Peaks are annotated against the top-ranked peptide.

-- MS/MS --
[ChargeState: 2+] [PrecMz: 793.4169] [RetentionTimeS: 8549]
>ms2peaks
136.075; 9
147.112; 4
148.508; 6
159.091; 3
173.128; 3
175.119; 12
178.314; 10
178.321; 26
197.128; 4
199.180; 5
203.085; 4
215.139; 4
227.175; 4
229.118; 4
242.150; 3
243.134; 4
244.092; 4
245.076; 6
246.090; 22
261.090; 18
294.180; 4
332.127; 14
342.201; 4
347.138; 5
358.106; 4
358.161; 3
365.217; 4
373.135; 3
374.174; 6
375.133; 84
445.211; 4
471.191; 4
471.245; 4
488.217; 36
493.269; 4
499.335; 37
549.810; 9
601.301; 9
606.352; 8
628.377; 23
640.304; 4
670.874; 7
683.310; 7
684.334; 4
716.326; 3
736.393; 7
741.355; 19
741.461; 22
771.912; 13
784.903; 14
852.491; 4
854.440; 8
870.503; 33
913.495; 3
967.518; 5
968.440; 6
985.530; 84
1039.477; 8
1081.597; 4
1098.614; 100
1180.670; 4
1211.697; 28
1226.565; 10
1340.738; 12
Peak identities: [(175.119, "y1"), (197.128, "int(PV)"), (199.180, "int(II-CO)"), (215.139, "int(EI-CO)"), (227.175, "int(II)"), (229.118, "int(ID)"), (243.134, "int(EI)"), (245.076, "int(DE)"), (246.090, "b2"), (261.090, "int(ME)"), (342.201, "int(IID)"), (347.138, "a3"), (358.161, "int(IDE)"), (374.174, "int(MEI)"), (375.133, "b3"), (471.245, "int(EIID)"), (488.217, "b4"), (493.269, "y8^2"), (499.335, "y4"), (549.810, "y9^2"), (601.301, "b5"), (606.352, "y10^2"), (628.377, "y5"), (670.874, "y11^2"), (716.326, "b6"), (736.393, "y12^2"), (741.461, "y6"), (784.903, "precursor-NH3^2"), (852.491, "y7-H2O"), (870.503, "y7"), (967.518, "y8-H2O"), (985.530, "y8"), (1081.597, "y9-NH3"), (1098.614, "y9"), (1211.697, "y10"), (1340.738, "y11")]
Interpretation: (+43.01)-AMEIIDELEPVKR
Match confidence: probable, 85%
PTMs: carbamylation on the N-terminus
Chemical formula: C68H116N18O23S
Mass error: +0.7 ppm
Explained intensity: 77%
Bonds covered: 10 of 12
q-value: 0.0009

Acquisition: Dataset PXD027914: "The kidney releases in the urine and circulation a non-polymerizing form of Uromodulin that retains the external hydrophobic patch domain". The sample: organism: Homo sapiens; method: Orbitrap Fusion Lumos, trypsin digest, EThcD. Proteins were subjected to digestion with trypsin. Note that fragmentation was by HCD.